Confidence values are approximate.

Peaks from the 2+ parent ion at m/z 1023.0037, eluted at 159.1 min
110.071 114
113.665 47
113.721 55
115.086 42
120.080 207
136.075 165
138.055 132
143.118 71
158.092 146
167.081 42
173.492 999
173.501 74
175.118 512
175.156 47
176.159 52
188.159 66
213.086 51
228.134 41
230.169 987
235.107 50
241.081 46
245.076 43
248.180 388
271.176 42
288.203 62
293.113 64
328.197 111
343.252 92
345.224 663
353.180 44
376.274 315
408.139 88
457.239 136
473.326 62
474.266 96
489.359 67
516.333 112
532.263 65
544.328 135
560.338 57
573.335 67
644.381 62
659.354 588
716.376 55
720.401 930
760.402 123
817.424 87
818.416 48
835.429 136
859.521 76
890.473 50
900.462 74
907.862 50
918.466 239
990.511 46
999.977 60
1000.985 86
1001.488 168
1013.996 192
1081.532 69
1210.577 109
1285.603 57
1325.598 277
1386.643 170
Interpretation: (+229.16)-NK(+72.02)DTGTYEDFVEGLR
ID confidence: 0.75
Neutral mass: 2043.993 Da
Fragment annotation:
110.071 114 ?
113.665 47 ?
113.721 55 ?
115.086 42 ?
120.080 207 Imm-F
136.075 165 Imm-Y
138.055 132 ?
143.118 71 ?
158.092 146 y1-NH3
167.081 42 ?
173.492 999 ?
173.501 74 ?
175.118 512 y1
175.156 47 ?
176.159 52 ?
188.159 66 ?
213.086 51 ?
228.134 41 ?
230.169 987 cleaved tag
235.107 50 ?
241.081 46 ?
245.076 43 int. ED
248.180 388 ?
271.176 42 y2-NH3
288.203 62 y2
293.113 64 int. YE
328.197 111 y3-NH3
343.252 92 ?
345.224 663 y3
353.180 44 ?
376.274 315 ?
408.139 88 int. YED
457.239 136 y4-NH3
473.326 62 ?
474.266 96 y4
489.359 67 ?
516.333 112 a2
532.263 65 b7-H2O 2+
544.328 135 b2
560.338 57 ?
573.335 67 y5
644.381 62 ?
659.354 588 b3
716.376 55 ?
720.401 930 y6
760.402 123 b4
817.424 87 b5
818.416 48 ?
835.429 136 y7
859.521 76 ?
890.473 50 a6
900.462 74 b6-H2O
907.862 50 ?
918.466 239 b6
990.511 46 ?
999.977 60 ?
1000.985 86 ?
1001.488 168 ?
1013.996 192 precursor-H2O 2+
1081.532 69 b7
1210.577 109 b8
1285.603 57 y11
1325.598 277 b9
1386.643 170 y12

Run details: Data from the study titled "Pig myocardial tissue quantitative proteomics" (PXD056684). The analysed material came from Sus scrofa domesticus. Sample details: strain: Large White; material: myocardial tissue. Proteins were subjected to digestion with trypsin. Tandem mass spectra were obtained on Orbitrap Fusion by means of HCD fragmentation.